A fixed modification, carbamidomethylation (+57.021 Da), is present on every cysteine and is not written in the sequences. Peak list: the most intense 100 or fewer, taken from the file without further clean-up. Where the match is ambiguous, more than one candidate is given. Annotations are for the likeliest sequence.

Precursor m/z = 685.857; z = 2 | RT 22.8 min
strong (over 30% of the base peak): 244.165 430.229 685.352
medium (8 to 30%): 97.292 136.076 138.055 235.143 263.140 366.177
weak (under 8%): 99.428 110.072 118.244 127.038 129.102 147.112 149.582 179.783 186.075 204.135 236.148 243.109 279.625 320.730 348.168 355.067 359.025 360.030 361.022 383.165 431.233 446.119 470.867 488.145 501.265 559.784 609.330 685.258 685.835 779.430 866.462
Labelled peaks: {"110.072": "immonium H", "129.102": "y1-H2O", "136.076": "immonium Y", "147.112": "y1", "235.143": "a2", "236.148": "a2 M+1", "243.109": "int(NQ)", "244.165": "y2", "263.140": "b2", "366.177": "int(VHE)", "609.330": "y5", "779.430": "y7", "866.462": "y8"}
Sequences that fit:
1. VYNQSAVHEVPK (prob. 99%)
Calculated mass: 1369.6990 Da
Intensity explained: 36%
Bonds covered: 6 of 11
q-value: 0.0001
Protein: Alveolin domain containing intermediate filament IMC10 (TGGT1_230210, S7WBA5)
Protein's organism: Toxoplasma gondii
Observed mass: 1369.699 Da

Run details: The specimen is from Toxoplasma gondii GT1. RON4 immunoprecipitate run into SDS-PAGE gel, in-gel trypsin digestion, nanoLC (Easy nLC 1000, C18) on Q Exactive Plus Orbitrap. Digest: trypsin. Acquisition instrument: Q Exactive Plus.